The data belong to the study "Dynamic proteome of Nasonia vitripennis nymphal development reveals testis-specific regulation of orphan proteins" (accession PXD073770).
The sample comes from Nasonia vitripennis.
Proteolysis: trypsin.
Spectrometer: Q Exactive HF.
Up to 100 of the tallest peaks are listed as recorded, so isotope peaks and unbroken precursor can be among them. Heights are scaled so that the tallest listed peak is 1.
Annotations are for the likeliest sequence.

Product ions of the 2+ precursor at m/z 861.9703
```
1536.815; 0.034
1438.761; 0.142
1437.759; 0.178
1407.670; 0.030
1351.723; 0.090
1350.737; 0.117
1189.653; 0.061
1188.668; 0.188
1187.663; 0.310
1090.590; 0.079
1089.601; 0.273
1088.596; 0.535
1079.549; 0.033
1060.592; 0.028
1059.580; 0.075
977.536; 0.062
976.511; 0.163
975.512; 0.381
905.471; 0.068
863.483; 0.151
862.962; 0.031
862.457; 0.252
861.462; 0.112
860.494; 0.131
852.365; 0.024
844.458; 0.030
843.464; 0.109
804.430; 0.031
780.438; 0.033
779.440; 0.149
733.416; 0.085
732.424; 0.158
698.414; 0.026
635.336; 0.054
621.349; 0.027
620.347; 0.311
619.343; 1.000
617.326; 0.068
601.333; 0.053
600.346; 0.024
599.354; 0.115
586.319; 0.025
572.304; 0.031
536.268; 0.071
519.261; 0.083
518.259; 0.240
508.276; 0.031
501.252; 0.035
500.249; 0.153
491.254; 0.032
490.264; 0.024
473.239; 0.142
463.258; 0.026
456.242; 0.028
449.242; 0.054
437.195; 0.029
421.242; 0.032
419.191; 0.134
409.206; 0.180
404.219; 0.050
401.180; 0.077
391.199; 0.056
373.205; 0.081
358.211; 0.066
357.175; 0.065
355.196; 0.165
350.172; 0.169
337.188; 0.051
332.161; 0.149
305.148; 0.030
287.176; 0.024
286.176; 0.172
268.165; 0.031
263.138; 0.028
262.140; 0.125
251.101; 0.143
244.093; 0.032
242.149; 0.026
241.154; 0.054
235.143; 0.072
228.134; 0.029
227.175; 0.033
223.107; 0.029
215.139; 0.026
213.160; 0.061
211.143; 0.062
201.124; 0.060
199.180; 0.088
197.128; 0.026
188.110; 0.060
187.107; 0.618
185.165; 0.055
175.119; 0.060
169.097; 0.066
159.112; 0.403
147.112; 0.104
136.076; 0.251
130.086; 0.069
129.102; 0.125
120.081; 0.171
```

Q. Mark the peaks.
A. 147.112 y1 | 262.140 y2 | 409.206 y3 | 619.343 y5 | 732.424 y6 | 975.512 y8 | 1088.596 y9 | 1187.663 y10 | 1350.737 y11 | 1437.759 y12 | 1536.815 y13 | 187.107 b2 | 286.176 b3 | 373.205 b4 | 536.268 b5 | 635.336 b6 | 129.102 y1-18 | 130.086 y1-17 | 391.199 y3-18 | 601.333 y5-18 | 843.464 y7-17 | 169.097 b2-18 | 268.165 b3-18 | 355.196 b4-18 | 518.259 b5-18 | 617.326 b6-18 | 159.112 a2 | 508.276 a5 | 185.165 internal-VI-28 | 211.143 internal-LP | 213.160 internal-VI | 223.107 internal-SY-28 | 235.143 internal-YV-28 | 242.149 internal-QL | 244.093 internal-DQ | 251.101 internal-SY | 263.138 internal-YV | 332.161 internal-VSY-18 | 350.172 internal-VSY | 357.175 internal-IDQ | 358.211 internal-PLF | 456.242 internal-VIDQ | 473.239 internal-PLFD | 120.081 immonium F | 136.076 immonium Y | 188.110 b2 M+1 | 287.176 b3 M+1 | 519.261 b5-18 M+1 | 620.347 y5 M+1 | 621.349 y5 M+2 | 976.511 y8 M+1 | 1089.601 y9 M+1 | 1188.668 y10 M+1 | 1438.761 y12 M+1

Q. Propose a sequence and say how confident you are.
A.
#1 SVVSYVIDQLPLFDK, almost certain

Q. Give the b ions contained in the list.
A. b2, b3, b4, b5 and b6.

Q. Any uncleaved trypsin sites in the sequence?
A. No.

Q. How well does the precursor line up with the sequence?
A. The error is +1.2 ppm relative to the theoretical m/z of 861.9693.

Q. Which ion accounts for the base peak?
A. The signal at m/z 619.343 corresponds to y5, namely the last 5 residues (PLFDK), charge 1+.